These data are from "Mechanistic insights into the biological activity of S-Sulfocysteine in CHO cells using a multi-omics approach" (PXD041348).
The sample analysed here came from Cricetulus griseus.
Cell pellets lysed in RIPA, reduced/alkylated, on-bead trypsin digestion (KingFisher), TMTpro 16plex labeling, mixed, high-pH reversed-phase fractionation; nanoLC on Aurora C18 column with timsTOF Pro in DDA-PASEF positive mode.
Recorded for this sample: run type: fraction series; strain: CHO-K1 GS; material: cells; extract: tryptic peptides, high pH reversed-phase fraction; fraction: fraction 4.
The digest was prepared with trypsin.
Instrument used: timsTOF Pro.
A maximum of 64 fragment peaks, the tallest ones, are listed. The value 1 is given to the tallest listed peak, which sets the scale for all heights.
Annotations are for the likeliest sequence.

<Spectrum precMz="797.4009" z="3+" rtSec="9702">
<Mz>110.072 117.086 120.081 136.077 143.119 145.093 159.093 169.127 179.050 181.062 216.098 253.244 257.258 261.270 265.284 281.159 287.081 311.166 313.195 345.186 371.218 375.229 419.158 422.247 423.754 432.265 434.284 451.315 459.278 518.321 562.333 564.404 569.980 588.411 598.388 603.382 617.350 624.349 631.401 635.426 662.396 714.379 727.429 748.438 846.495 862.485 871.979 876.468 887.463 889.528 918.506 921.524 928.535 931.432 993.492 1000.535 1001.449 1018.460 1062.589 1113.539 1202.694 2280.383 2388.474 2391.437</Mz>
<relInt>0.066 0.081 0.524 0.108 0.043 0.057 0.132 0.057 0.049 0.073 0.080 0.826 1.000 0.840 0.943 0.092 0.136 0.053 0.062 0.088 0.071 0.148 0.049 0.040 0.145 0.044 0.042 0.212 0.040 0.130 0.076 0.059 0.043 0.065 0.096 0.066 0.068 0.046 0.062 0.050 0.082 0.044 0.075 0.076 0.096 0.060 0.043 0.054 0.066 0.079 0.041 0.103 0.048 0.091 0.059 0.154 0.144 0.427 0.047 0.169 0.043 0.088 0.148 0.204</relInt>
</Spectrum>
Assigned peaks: y1 at 451.32, y2 at 598.39, y3 at 727.43, y4 at 887.46, y5 at 1000.54, b3 at 714.38, b5 at 931.43, b6 at 1018.46, b7-H2O at 1113.54, imm(F) at 120.08
Best candidate: (tmtpro)-FFDC(cam)GSLVC(cam)LC(cam)EFK(tmtpro)
Match confidence: 99%
Formula: C95[13C]14H166N20[15N]4O29S3; Calculated monoisotopic mass: 2389.1766 Da; Mass error: +1.8 ppm; Bond coverage: 8 of 13; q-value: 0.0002; Neutral mass: 2389.181 Da; Order not shown by the fragments: F1-D3, C4-G5, L7-C9